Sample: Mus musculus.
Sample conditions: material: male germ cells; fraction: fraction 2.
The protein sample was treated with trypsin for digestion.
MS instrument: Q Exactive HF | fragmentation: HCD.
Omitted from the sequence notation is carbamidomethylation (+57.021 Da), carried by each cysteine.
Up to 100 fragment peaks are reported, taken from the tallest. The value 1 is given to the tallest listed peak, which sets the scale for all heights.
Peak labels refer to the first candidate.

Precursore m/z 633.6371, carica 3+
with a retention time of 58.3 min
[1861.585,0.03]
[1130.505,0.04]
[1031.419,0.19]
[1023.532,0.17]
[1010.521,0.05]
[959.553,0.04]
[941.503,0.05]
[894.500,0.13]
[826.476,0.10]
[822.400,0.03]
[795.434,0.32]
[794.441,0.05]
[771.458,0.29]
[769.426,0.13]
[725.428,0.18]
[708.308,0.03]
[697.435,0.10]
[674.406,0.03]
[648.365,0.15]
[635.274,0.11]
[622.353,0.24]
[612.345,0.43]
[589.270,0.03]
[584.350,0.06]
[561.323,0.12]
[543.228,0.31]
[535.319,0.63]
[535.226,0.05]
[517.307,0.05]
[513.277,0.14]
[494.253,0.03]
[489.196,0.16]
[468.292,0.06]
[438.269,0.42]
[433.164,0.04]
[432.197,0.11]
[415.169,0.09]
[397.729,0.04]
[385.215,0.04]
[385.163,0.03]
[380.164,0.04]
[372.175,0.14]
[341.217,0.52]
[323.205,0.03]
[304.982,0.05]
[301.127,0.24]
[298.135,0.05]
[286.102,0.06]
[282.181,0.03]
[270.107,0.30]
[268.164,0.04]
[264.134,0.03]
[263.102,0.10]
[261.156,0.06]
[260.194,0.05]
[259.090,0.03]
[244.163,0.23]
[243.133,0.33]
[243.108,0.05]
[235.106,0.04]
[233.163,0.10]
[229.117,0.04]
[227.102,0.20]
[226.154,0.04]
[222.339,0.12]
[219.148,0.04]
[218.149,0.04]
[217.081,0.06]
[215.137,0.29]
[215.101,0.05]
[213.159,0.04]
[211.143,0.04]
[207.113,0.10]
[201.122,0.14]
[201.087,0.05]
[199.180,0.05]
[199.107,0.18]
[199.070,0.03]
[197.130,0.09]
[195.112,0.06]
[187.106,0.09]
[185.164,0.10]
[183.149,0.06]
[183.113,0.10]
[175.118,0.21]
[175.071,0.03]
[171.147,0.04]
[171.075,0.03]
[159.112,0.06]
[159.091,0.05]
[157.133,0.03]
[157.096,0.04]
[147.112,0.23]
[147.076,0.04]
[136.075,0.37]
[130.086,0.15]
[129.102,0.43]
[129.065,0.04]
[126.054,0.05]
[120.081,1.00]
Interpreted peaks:
120.081  imm. F
129.102  y1-H2O
130.086  y1-NH3
136.075  imm. Y
147.112  y1
226.154  y2-H2O
244.163  y2
268.164  y5^2
301.127  b2
323.205  y3-H2O
341.217  y3
380.164  internal HNQ
385.163  b6^2
385.215  y7^2
415.169  b3
438.269  y4
489.196  internal PEFD
535.319  y5
543.228  b4
622.353  y6
769.426  y7
1031.419  b8
Peptide call: YHNQPEFDVFSPPPPK (confidence 0.99)
Chemical formula: C90H123N21O25; Calculated mass: 1897.8999 Da; Precursor error: -5.5 ppm; Share of listed intensity explained: 44%; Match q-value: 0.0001; Precursor neutral mass: 1897.889 Da; Order not fixed by the main ion series: Y1-H2, P5-E6, F7-D8